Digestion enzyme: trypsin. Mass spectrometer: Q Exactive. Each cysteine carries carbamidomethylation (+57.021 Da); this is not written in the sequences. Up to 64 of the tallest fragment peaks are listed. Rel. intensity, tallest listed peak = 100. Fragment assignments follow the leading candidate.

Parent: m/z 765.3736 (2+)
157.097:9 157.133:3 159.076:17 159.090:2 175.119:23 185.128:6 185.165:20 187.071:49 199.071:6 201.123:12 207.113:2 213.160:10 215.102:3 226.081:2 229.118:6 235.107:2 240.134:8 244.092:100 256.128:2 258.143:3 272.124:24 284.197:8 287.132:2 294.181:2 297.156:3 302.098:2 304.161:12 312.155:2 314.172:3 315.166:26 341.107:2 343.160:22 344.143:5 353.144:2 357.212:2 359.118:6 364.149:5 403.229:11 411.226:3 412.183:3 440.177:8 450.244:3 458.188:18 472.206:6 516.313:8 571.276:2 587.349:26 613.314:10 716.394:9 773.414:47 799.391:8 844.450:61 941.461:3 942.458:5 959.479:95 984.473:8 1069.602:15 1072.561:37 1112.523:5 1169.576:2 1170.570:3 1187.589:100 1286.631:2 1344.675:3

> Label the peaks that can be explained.
| m/z | ion |
|---|---|
| 175.119 | y1 +R |
| 304.161 | y2 +E |
| 403.229 | y3 +V |
| 516.313 | y4 +L |
| 587.349 | y5 +A |
| 716.394 | y6 +E |
| 773.414 | y7 +G |
| 844.450 | y8 +A |
| 959.479 | y9 +D |
| 1072.561 | y10 +I |
| 1187.589 | y11 +D |
| 187.071 | b2 +DA |
| 244.092 | b3 +G |
| 343.160 | b4 +V |
| 458.188 | b5 +D |
| 571.276 | b6 +I |
| 287.132 | y2-NH3 |
| 941.461 | y9-H2O |
| 942.458 | y9-NH3 |
| 1169.576 | y11-H2O |
| 1170.570 | y11-NH3 |
| 226.081 | b3-H2O |
| 440.177 | b5-H2O |
| 159.076 | a2 |
| 315.166 | a4 |
| 157.097 | internal-GV |
| 157.133 | internal-AL-CO |
| 185.128 | internal-AL |
| 201.123 | internal-DI-CO |
| 215.102 | internal-VD |
| 229.118 | internal-DI |
| 272.124 | internal-GVD |
| 314.172 | internal-EAL |
| 344.143 | internal-DID |

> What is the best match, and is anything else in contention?
DAGVDIDAGEALVER
Estimated probability: 99%
Another precursor seems to contribute: IVALEKPSSQEQGQWYFQR [z=3] - b2 213.160, b3 284.197, y3 450.244, y5 799.391, y7 984.473, y8 1112.523